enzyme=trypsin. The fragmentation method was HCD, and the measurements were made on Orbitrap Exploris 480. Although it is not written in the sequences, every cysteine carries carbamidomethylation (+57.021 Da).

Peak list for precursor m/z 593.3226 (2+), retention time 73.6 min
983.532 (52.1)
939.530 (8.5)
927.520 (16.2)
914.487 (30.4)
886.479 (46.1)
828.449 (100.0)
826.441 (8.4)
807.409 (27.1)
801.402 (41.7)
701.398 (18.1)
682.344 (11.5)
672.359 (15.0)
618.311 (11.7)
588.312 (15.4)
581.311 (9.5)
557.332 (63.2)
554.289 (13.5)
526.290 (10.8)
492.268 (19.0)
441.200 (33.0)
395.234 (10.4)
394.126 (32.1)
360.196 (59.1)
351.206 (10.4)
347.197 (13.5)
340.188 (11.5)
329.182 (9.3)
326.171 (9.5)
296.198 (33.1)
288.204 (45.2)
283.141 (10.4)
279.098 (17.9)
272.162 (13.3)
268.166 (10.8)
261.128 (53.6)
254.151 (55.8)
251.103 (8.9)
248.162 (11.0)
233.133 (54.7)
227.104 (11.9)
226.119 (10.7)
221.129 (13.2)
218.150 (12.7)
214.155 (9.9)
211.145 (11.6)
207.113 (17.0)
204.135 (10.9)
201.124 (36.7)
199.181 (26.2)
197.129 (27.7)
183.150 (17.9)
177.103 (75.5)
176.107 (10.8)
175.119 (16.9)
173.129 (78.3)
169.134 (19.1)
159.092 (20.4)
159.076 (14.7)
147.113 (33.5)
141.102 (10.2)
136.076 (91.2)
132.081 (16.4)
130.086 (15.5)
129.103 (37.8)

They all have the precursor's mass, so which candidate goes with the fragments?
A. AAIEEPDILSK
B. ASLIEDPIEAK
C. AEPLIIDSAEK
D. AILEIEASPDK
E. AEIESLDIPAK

Best fit: B
b and y ions matched: 1 for A, 9 for B, 2 for C, 1 for D and 3 for E.

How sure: very high
Interpreted peaks: 147.113 -> y1; 218.150 -> y2; 347.197 -> y3; 557.332 -> y5; 672.359 -> y6; 801.402 -> y7; 914.487 -> y8; 159.076 -> b2; 272.162 -> b3; 129.103 -> y1-H2O; 130.086 -> y1-NH3; 201.124 -> y2-NH3; 329.182 -> y3-H2O; 254.151 -> b3-H2O; 326.171 -> internal-DPI; 340.188 -> internal-PIE